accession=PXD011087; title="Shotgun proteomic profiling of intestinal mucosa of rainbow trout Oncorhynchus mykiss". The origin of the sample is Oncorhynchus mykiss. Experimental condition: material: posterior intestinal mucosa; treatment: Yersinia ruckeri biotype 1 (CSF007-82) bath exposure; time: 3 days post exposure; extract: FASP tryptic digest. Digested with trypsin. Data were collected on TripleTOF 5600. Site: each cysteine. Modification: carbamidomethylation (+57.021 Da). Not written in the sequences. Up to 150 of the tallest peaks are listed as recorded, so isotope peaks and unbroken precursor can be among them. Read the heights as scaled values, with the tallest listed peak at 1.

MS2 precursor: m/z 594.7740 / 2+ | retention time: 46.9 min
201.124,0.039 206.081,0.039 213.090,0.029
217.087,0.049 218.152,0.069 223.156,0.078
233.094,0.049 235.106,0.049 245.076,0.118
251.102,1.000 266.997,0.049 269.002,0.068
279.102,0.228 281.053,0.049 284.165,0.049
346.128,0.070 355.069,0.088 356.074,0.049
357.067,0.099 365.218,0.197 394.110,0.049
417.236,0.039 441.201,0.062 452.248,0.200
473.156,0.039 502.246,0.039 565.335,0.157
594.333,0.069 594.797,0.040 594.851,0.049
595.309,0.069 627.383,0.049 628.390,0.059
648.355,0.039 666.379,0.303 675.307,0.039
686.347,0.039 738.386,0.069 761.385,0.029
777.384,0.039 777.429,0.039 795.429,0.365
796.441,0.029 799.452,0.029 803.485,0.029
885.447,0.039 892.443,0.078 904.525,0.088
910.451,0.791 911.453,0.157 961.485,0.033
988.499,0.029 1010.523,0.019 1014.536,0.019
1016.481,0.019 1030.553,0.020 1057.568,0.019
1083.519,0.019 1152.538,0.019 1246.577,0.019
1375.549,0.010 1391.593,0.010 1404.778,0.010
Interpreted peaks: 201.12 y2-NH3, 218.15 y2, 235.11 internal SF, 245.08 internal DE, 251.10 a2, 279.10 b2, 365.22 y3, 452.25 y4, 565.34 y5, 666.38 y6, 777.43 y7-H2O, 795.43 y7, 892.44 y8-H2O, 910.45 y8, 911.45 y8 13C
Proposed peptides:
1. DYDETISFAK [firm, 99%]
Calculated monoisotopic mass: 1187.5346 Da
Observed mass: 1187.533 Da
Order not shown by the fragments: D1-Y2, A9-K10